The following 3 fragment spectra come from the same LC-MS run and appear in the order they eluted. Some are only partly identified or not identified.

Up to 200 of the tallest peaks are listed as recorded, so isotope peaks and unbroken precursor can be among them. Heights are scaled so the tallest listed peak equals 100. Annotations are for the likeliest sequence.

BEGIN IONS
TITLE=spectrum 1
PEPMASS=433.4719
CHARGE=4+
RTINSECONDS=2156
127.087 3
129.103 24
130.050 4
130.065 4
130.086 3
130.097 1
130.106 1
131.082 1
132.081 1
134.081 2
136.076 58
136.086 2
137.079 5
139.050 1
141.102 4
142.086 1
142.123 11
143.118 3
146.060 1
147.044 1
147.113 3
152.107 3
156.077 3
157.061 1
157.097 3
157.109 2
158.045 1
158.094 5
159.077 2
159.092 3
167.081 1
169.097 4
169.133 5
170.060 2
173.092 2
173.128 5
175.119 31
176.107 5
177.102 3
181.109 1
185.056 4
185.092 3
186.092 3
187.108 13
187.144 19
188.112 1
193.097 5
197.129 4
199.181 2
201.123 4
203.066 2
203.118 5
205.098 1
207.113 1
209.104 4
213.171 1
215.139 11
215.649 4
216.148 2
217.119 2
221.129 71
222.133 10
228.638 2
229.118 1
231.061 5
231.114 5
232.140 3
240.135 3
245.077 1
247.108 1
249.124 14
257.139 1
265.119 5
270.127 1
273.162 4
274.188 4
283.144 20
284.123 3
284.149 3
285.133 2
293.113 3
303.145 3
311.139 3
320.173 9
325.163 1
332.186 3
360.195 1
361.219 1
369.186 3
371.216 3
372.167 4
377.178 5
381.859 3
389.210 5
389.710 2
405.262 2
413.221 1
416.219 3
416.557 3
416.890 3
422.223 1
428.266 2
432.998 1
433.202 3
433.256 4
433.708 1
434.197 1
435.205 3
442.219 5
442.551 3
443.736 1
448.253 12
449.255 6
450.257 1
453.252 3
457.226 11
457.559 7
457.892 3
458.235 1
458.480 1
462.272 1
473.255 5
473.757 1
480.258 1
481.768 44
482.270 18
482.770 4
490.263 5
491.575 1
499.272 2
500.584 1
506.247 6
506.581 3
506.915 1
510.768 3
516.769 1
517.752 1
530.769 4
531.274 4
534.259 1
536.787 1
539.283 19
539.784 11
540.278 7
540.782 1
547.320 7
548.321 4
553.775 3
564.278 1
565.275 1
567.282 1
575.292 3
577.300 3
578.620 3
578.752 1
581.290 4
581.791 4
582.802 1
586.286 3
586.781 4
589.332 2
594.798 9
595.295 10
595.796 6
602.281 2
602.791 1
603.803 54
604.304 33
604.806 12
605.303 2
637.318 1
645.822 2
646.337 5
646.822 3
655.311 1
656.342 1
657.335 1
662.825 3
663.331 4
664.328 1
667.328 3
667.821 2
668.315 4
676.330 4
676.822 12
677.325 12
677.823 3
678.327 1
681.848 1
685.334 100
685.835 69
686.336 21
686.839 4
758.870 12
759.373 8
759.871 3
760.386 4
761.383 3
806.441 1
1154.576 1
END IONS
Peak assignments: y1 +R = 175.12 | y3^3 +GR = 130.09 | y5^2 +FQ = 332.19 | y6^2 +N = 389.21 | y7^2 +K(+57.02) = 481.77 | y8^2 +D = 539.28 | y9^2 +E = 603.80 | y10^2 +Y = 685.33 | y10^3 = 457.23 | y11^2 +F = 758.87 | y11^3 = 506.25 | b2 +IT = 215.14 | y1-18 = 157.11 | y1-17 = 158.09 | y3-17 = 371.22 | y4-17 = 499.27 | y5-17 = 646.34 | y6-17 = 760.39 | y7-17^2 = 473.26 | y8-17^2 = 530.77 | y9-18^2 = 594.80 | y9-17^2 = 595.30 | y10-18^2 = 676.33 | y10-17^2 = 676.82 | b2-18 = 197.13 | a2 = 187.14 | int(TF-28) = 221.13 | int(TF-18) = 231.11 | int(ED) = 245.08 | int(TF) = 249.12 | int(YE-28) = 265.12 | int(FY-28) = 283.14 | int(YE) = 293.11 | int(FY) = 311.14 | int(K(+57.02)NFQ) = 575.29 | immonium Y = 136.08 | immonium Y iso1 = 137.08 | int(TF-28) iso1 = 222.13 | int(FY-28) iso1 = 284.15 | y6^2 iso1 = 389.71 | y10^3 iso1 = 457.56 | y10^3 iso2 = 457.89 | y7-17^2 iso1 = 473.76 | y7^2 iso1 = 482.27 | y7^2 iso2 = 482.77 | y11^3 iso1 = 506.58 | y11^3 iso2 = 506.92 | y8-17^2 iso1 = 531.27 | y8^2 iso1 = 539.78 | y9-17^2 iso1 = 595.80 | y9^2 iso1 = 604.30 | y9^2 iso2 = 604.81 | y9^2 iso3 = 605.30 | y10-17^2 iso1 = 677.33 | y10-17^2 iso2 = 677.82 | y10-17^2 iso3 = 678.33 | y10^2 iso1 = 685.84 | y10^2 iso2 = 686.34 | y10^2 iso3 = 686.84 | y11^2 iso1 = 759.37 | y11^2 iso2 = 759.87 | y6-17 iso1 = 761.38
Match: ITFYEDK(+57.02)NFQGRR, 0.70

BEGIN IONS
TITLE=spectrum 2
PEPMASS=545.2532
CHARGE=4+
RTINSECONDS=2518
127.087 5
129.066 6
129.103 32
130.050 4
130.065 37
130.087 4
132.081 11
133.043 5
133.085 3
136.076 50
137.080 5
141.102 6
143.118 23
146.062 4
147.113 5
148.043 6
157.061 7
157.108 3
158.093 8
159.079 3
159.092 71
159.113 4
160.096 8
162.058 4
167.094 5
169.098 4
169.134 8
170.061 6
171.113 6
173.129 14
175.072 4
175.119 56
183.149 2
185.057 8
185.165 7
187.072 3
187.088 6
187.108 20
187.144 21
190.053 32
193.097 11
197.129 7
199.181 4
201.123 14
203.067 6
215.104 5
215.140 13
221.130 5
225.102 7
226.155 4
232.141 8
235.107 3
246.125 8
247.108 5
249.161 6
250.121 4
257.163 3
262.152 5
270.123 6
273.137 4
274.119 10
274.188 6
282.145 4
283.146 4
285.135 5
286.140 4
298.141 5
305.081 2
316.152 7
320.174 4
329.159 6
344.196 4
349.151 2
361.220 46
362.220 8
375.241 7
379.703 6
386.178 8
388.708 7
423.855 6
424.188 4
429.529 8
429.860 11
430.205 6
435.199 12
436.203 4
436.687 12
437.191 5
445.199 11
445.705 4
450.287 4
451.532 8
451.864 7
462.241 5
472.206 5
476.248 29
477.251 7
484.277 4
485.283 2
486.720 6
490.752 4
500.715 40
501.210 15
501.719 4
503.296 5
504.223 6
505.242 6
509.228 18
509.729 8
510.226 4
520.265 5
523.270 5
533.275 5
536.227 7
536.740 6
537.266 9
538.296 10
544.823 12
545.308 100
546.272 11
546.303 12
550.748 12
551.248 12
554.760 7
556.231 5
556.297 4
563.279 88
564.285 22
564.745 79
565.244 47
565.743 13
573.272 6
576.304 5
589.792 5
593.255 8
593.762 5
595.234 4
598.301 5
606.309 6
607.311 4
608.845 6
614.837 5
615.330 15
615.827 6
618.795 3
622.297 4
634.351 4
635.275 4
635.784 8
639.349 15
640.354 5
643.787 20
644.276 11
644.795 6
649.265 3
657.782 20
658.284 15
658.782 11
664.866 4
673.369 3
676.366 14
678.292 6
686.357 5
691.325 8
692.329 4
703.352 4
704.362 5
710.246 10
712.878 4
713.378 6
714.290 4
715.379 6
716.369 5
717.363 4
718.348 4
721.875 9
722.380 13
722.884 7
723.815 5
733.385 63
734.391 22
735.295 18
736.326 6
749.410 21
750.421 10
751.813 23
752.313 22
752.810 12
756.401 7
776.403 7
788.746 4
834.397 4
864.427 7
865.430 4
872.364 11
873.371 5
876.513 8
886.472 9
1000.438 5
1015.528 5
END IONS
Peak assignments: y1 +R = 175.12 | y2 +V = 274.19 | y3 +S = 361.22 | y4 +D = 476.25 | y5 +S = 563.28 | y5^2 = 282.15 | y6 +L = 676.37 | y7 +G = 733.39 | y8 +M = 864.43 | b3 +(+57.02)-RGD = 386.18 | b7 = 872.36 | b7^2 = 436.69 | b8^2 +Q = 500.72 | b9^2 +Q = 564.75 | b10^2 +W = 657.78 | b12^2 +MG = 751.81 | y1-18 = 157.11 | y1-17 = 158.09 | y2-17 = 257.16 | y3-17 = 344.20 | y5-18^2 = 273.14 | y7-18 = 715.38 | b9-17^2 = 556.23 | b10-17^2 = 649.27 | int(GL-28) = 143.12 | int(AD-28) = 159.08 | int(SV-28) = 159.11 | int(SV-18) = 169.10 | int(GL) = 171.11 | int(LS-28) = 173.13 | int(SD-28) = 175.07 | int(SD-18) = 185.06 | int(AD) = 187.07 | int(SV) = 187.11 | int(LS) = 201.12 | int(SD) = 203.07 | int(YA) = 235.11 | int(LSD-18) = 298.14 | int(LSD) = 316.15 | immonium Y = 136.08 | immonium W = 159.09 | immonium Y iso1 = 137.08 | immonium W iso1 = 160.10 | y3 iso1 = 362.22 | b7^2 iso1 = 437.19 | y4 iso1 = 477.25 | y5 iso1 = 564.29 | b9^2 iso1 = 565.24 | b9^2 iso2 = 565.74 | b10^2 iso1 = 658.28 | b10^2 iso2 = 658.78 | y7 iso1 = 734.39 | b12^2 iso1 = 752.31 | b12^2 iso2 = 752.81 | y8 iso1 = 865.43 | b7 iso1 = 873.37
Match: (+57.02)-RGDYADHQQWMGLSDSVR, 0.45 or RGD(+57.02)YADHQQWMGLSDSVR, 0.10 or RGDYAD(+57.02)HQQWMGLSDSVR, 0.10 or RGDYADH(+57.02)QQWMGLSDSVR, 0.05
The doubt is over which residue is modified.

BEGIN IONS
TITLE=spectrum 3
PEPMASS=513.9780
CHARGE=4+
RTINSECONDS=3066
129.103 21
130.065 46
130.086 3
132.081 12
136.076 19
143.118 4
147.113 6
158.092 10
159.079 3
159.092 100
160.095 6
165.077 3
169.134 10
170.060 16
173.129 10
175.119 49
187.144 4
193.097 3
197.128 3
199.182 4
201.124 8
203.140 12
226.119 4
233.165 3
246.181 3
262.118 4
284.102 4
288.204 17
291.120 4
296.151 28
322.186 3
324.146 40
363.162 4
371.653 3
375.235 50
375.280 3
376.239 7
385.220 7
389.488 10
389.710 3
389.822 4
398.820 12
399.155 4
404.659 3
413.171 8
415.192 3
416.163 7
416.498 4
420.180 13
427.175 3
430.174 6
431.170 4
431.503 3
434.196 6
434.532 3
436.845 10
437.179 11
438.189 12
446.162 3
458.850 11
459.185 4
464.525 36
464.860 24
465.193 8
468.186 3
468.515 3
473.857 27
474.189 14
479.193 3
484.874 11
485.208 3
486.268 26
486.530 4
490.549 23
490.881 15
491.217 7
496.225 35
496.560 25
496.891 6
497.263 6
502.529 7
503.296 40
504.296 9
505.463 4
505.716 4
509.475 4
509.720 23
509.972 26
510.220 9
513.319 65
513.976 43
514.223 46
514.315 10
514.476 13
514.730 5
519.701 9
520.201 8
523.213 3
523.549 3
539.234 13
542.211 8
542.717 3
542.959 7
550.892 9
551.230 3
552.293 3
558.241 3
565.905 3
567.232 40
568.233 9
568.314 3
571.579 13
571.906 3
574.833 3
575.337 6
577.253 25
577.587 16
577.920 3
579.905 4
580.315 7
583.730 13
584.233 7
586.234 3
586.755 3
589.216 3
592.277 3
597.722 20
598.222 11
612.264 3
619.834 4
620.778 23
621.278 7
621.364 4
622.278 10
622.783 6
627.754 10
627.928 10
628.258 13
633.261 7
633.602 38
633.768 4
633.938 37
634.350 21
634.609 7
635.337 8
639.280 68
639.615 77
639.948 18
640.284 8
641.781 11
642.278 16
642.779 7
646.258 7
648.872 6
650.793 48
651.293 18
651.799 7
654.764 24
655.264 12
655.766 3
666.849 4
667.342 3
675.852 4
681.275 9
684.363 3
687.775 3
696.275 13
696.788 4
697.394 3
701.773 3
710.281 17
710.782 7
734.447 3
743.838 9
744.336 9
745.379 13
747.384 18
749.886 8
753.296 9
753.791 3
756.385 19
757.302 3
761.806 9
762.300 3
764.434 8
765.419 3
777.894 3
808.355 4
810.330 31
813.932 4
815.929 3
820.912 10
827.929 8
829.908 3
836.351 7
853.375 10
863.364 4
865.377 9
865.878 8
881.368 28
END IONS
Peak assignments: no ion series assigned
Match: not identified

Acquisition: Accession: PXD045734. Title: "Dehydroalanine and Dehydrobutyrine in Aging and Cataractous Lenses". Taxon: Homo sapiens. The sample: material: lens fiber cells; extract: urea-insoluble fraction; lens region: outer nucleus. The peptides result from digestion with trypsin. Instrument: Q Exactive; fragmentation: HCD.